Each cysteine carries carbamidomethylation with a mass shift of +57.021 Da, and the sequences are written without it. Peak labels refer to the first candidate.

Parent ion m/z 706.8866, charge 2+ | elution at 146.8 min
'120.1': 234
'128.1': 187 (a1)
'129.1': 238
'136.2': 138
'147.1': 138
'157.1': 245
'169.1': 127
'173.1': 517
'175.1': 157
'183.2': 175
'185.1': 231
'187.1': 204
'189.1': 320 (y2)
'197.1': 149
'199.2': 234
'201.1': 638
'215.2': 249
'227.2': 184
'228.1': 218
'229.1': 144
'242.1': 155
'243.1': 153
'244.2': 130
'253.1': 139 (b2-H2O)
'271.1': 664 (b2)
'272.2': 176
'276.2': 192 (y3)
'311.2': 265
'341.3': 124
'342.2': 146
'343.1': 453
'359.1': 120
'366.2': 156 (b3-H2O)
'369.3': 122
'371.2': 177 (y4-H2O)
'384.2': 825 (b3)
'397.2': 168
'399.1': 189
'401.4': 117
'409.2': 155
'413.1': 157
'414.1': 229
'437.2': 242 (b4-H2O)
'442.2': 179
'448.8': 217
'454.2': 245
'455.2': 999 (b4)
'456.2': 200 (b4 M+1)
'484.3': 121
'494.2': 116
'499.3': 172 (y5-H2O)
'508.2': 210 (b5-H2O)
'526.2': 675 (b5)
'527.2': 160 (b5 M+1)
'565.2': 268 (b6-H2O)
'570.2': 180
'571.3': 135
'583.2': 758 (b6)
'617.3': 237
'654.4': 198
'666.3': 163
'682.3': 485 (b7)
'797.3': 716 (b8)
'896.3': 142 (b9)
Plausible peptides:
1. [Acetyl]-LDLAAGVDVQISLG: high, 90%
Modified residues: acetylation on the N-terminus
Elemental formula: C62H105N15O22
Calculated mass: 1411.7559 Da
Explained intensity: 46%
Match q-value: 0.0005
Residues the ladder does not order: L1-D2, Q10-I11, L13-G14

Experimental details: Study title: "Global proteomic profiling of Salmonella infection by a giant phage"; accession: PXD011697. Organism of origin: Salmonella phage SPN3US. Recorded for this sample: material: cells; medium: M9CA medium with glucose. Protease: trypsin. The measurements were made on Orbitrap Fusion Lumos. The fragment scans are low resolution (about ±0.5 m/z).